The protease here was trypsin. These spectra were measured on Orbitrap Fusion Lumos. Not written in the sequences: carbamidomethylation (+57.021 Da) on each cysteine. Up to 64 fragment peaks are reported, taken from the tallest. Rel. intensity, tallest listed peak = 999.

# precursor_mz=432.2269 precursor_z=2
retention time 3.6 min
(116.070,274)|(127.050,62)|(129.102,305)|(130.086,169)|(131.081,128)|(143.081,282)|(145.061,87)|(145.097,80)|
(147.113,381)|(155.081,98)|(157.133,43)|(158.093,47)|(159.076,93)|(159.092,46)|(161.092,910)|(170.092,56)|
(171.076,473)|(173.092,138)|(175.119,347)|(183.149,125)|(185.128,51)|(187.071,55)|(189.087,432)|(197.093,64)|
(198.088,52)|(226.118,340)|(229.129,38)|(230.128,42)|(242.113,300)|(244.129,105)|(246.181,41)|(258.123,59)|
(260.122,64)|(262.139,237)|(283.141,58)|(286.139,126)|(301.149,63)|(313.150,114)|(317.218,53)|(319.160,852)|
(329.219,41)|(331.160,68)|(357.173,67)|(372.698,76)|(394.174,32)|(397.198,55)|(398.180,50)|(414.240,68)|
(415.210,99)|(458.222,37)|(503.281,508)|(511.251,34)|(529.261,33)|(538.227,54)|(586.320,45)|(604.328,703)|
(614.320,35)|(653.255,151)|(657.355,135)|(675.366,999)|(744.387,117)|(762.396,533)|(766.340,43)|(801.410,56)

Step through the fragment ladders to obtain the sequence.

Precursor at m/z 432.2269 and 2+, hence neutral mass 862.439 Da.

y ladder, starting at 19.018 for water plus a proton, read from the C-terminus:
y1 147.113: +128.095 = K
y2 262.139: +115.026 = D
y3 319.160: +57.021 = G
y5 503.281: +184.121 = a gap, perhaps A + L/I
y6 604.328: +101.047 = T
y7 675.366: +71.038 = A
y8 762.396: +87.030 = S
MH+ exceeds the last y ion by 101.05, corresponding to T

The b-ion series, read from the N-terminus, with a start of 1.007 (one proton):
b2 189.087: +188.080 = a gap, perhaps G + M, or S + T
b3 260.122: +71.035 = A

The steps fix TSAT[184.121 Da]GDK, where a mass stands for residues that they leave open.

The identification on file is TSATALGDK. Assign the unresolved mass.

184.121: AL, 184.121 by calculation
Calculated mass 862.440 Da; observed 862.439 Da.

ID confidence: secure, 99%
Annotation:
y(1)-18: 129.102
y(1)-17: 130.086
internal-SA-28: 131.081
internal-AT-28: 145.097
y(1): 147.113
internal-AT-18: 155.081
internal-AL-28: 157.133
internal-SA: 159.076
a(2): 161.092
b(2)-18: 171.076
internal-AT: 173.092
internal-AL: 185.128
b(2): 189.087
b(3)-18: 242.113
y(2)-18: 244.129
b(3): 260.122
y(2): 262.139
internal-LGD: 286.139
y(3)-18: 301.149
y(3): 319.160
internal-SATA: 331.160
internal-ALGD: 357.173
y(8)-18(2+): 372.698
y(5): 503.281
y(6)-18: 586.320
y(6): 604.328
y(7)-18: 657.355
y(7): 675.366
y(8)-18: 744.387
y(8): 762.396